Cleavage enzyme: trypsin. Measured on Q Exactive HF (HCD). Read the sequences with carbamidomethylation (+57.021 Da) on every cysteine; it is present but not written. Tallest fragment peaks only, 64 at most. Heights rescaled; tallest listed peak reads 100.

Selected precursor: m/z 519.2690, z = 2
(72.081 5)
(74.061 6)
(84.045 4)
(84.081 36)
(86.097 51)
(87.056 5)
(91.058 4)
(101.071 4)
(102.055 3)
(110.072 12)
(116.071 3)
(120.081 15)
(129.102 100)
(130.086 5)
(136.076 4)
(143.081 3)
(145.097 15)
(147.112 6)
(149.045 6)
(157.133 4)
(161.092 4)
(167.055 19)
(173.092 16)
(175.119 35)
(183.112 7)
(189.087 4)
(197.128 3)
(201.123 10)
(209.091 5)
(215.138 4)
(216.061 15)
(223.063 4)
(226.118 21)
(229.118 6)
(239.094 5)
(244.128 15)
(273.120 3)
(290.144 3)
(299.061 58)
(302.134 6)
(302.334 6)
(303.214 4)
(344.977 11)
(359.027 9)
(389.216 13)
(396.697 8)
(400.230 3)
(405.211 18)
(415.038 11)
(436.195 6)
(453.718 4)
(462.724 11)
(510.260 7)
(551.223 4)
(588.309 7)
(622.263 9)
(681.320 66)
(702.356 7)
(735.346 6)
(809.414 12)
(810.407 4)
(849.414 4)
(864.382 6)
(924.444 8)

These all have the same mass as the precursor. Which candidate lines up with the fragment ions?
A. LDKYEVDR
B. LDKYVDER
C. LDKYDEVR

Best fit: A
How many b and y ions does each candidate match? 9 for A, 7 for B and 7 for C.

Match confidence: 99%
Peak annotations: 72.081 [immonium V], 84.045 [immonium E-H2O], 84.081 [immonium K-NH3], 86.097 [immonium L/I], 102.055 [immonium E], 136.076 [immonium Y], 175.119 [y1], 201.123 [a2], 229.118 [b2], 273.120 [y2-NH3], 290.144 [y2], 389.216 [y3], 396.697 [y6-NH3^2], 405.211 [y6^2], 453.718 [y7-H2O^2], 462.724 [y7^2], 510.260 [prec-H2O^2], 681.320 [y5], 809.414 [y6], 924.444 [y7]